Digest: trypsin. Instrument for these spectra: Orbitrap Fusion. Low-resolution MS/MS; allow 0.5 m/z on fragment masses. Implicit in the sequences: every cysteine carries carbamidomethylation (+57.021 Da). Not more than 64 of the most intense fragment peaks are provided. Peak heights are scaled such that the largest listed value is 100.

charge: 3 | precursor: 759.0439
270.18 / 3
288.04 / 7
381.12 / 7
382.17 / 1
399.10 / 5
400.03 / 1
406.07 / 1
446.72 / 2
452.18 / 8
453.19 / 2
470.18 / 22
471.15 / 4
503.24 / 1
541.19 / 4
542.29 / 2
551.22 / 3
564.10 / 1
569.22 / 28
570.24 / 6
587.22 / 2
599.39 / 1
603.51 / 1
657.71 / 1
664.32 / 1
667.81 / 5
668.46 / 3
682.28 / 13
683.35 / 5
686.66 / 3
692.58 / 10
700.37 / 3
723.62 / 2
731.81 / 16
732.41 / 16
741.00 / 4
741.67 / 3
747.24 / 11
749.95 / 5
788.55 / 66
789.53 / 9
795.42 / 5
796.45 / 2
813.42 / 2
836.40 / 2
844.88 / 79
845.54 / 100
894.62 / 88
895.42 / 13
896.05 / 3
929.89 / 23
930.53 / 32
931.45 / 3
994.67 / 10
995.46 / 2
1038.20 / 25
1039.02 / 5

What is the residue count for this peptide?
It has 20 residues.

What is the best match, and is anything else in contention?
EASEAVLLQEEALAEKEMER [firm]

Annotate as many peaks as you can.
270.18 is b_3-H2O, 288.04 is b_3, 399.10 is b_4-H2O, 400.03 is b_4-H2O+i, 446.72 is y_7²⁺, 470.18 is b_5-H2O, 471.15 is b_5-H2O+i, 569.22 is b_6-H2O, 570.24 is b_6-H2O+i, 587.22 is b_6, 667.81 is y_11²⁺, 682.28 is b_7-H2O, 683.35 is b_7-H2O+i, 700.37 is b_7, 731.81 is y_12²⁺, 788.55 is y_13²⁺, 795.42 is b_8-H2O, 796.45 is b_8-H2O+i, 844.88 is y_14²⁺, 894.62 is y_15²⁺, 929.89 is y_16²⁺, 994.67 is y_17²⁺, 1038.20 is y_18²⁺

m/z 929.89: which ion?
The signal at m/z 929.89 corresponds to y_16²⁺, namely the last 16 residues (AVLLQEEALAEKEMER), charge 2+.